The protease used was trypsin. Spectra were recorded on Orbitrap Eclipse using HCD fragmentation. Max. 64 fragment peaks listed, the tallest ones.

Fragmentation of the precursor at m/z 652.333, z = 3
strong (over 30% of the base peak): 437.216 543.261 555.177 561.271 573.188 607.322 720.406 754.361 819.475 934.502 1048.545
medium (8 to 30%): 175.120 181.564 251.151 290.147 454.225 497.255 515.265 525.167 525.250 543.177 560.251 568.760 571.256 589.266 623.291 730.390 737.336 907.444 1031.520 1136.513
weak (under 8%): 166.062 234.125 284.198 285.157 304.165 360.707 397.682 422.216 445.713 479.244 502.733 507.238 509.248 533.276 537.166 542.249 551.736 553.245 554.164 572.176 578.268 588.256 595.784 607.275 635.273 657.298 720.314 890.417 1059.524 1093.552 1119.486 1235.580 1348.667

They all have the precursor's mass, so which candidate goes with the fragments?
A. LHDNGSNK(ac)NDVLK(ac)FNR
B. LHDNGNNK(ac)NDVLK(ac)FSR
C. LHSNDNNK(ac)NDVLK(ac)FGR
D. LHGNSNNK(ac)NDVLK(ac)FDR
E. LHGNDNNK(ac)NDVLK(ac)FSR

D, i.e. LHGNSNNK(ac)NDVLK(ac)FDR.

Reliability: highly likely
Marked peaks: y1 at 175.120 | b2 at 251.151 | LK(ac) internal at 284.198 | NK(ac) internal at 285.157 | y2 at 290.147 | y4++ at 304.165 | y5++ at 360.707 | b4 at 422.216 | y3 at 437.216 | b8-NH3++ at 445.713 | b8++ at 454.225 | b9-NH3++ at 502.733 | b5 at 509.248 | b10-NH3++ at 560.251 | b10++ at 568.760 | y4 at 607.322 | b6 at 623.291 | b7-NH3 at 720.314 | y5 at 720.406 | b7 at 737.336 | y6 at 819.475 | b8-NH3 at 890.417 | b8 at 907.444 | y7 at 934.502 | y8-NH3 at 1031.520 | y8 at 1048.545 | b10-NH3 at 1119.486 | b10 at 1136.513 | b11 at 1235.580 | b12 at 1348.667